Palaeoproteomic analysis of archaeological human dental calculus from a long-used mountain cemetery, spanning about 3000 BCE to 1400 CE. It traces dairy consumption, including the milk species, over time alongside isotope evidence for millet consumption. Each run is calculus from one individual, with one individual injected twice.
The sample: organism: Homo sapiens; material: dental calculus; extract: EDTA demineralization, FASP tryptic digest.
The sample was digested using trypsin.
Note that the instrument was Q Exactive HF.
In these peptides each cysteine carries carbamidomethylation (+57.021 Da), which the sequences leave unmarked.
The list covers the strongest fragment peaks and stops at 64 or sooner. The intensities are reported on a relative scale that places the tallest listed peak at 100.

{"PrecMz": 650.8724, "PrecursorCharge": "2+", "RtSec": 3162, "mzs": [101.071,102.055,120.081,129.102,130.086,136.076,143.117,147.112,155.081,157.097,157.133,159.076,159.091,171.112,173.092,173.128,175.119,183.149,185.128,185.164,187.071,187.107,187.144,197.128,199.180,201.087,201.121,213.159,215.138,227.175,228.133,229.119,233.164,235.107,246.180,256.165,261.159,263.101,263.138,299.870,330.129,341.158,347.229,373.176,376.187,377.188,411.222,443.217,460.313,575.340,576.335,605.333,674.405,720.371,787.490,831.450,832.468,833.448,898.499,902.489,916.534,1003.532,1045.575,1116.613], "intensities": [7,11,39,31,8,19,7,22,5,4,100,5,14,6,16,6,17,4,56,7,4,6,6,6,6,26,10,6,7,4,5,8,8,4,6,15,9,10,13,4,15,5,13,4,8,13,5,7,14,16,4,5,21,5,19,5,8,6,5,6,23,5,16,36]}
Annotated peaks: y1 = 147.112, y2 = 246.180, y3 = 347.229, y4 = 460.313, y5 = 575.340, y6 = 674.405, y7 = 787.490, y8 = 916.534, y9 = 1045.575, y10 = 1116.613, b2 = 185.128, b3 = 256.165, y1-H2O = 129.102, y1-NH3 = 130.086, a2 = 157.133, AE-CO internal = 173.092, TV-CO internal = 173.128, LV-CO internal = 185.164, LT-CO internal = 187.144, LT-H2O internal = 197.128, AE internal = 201.087, TV internal = 201.121, LV internal = 213.159, LT internal = 215.138, N[Deamidated]L internal = 229.119, AEQ[Deamidated] internal = 330.129, imm. E = 102.055
Likeliest peptide: AIAEQ[Deamidated]LVN[Deamidated]LTVK
Reliability: firm, 99%
Chemical formula: C58H101N13O20 | Mass error: +1.3 ppm | Backbone bonds with an ion: 10 of 11 | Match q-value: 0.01 | Measured neutral mass: 1299.730 Da